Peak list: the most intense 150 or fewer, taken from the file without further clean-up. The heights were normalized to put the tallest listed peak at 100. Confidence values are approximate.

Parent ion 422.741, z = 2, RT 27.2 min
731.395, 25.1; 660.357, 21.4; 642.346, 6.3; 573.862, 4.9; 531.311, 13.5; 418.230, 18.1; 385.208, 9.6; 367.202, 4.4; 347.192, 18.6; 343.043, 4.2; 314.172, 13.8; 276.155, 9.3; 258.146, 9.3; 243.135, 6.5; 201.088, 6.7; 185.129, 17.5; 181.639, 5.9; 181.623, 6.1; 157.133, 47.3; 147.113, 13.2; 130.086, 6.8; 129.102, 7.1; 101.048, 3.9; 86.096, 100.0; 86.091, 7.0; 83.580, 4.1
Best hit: LAELAAEK
Match confidence: 0.95
Lower-ranked matches: nothing close
Monoisotopic mass: 843.4702 Da | Share of listed intensity explained: 90% | Cleavages seen: 7 of 7 | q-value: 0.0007 | Order not fixed by the main ion series: none
Fragment ions:
- y1, 147.113
- y2, 276.155
- y3, 347.192
- y4, 418.230
- y5, 531.311
- y6, 660.357
- y7, 731.395
- b2, 185.129
- b3, 314.172
- y1-H2O, 129.102
- y1-NH3, 130.086
- y2-H2O, 258.146
- y6-H2O, 642.346
- a2, 157.133
- int(AE), 201.088
- int(EL), 243.135
- int(AELA), 385.208
- L/I immonium, 86.096

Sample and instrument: This one is from Arabidopsis thaliana. Sample conditions: genotype: DCS2 overexpression (YFP tag); treatment: immunoprecipitation bait DCS2 (YFP tag). Digestion enzyme: trypsin. Fragmentation by HCD; spectra measured on Orbitrap Fusion.